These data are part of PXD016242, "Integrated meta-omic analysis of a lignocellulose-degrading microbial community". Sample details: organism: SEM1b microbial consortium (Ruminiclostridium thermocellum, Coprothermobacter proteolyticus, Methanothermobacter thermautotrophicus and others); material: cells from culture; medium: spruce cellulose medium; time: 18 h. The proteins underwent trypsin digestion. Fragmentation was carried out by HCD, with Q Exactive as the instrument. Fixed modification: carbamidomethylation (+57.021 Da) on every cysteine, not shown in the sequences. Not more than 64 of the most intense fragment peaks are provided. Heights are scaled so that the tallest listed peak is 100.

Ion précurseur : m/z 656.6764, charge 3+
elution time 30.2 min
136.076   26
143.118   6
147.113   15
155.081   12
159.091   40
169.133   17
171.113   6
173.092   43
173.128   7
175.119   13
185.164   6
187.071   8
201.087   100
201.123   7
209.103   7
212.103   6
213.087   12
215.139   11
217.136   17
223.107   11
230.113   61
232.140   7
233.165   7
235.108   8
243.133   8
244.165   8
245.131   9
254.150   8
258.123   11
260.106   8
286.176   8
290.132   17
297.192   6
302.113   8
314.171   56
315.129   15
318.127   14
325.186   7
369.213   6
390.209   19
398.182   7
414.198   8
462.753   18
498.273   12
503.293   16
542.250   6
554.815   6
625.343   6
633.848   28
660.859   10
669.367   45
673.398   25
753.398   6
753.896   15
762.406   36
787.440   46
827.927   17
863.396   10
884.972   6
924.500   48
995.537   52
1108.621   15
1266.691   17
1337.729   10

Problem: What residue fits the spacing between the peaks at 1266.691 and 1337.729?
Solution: A difference of 71.038 is observed; it matches alanine (A), residue mass 71.037.

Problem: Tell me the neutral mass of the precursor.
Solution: Using (m/z − 1.00728) × 3, the mass is 1967.007 Da.

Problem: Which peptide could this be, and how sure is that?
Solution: AEIMWAGTIAHNGLLGTGR
How sure: 0.99
Lower-ranked matches: none in contention

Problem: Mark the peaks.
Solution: 175.119 y1, 232.140 y2, 390.209 y4, 503.293 y5, 673.398 y7, 787.440 y8, 924.500 y9, 462.753 y9++, 995.537 y10, 498.273 y10++, 1108.621 y11, 554.815 y11++, 1266.691 y13, 633.848 y13++, 1337.729 y14, 669.367 y14++, 762.406 y15++, 827.927 y16++, 201.087 b2, 314.171 b3, 660.859 y14-NH3++, 753.398 y15-H2O++, 753.896 y15-NH3++, 173.092 a2, 286.176 a3, 143.118 int(GL-CO), 171.113 int(GL), 209.103 int(AH), 212.103 int(AGT-H2O), 215.139 int(TI), 217.136 int(IM-CO), 230.113 int(AGT), 243.133 int(EI), 245.131 int(IM), 258.123 int(WA), 290.132 int(MW-CO), 318.127 int(MW), 159.091 immonium W

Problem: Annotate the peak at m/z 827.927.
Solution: Ion: y16++. m/z: 827.927. Corresponds to the last 16 residues (MWAGTIAHNGLLGTGR), charge 2+.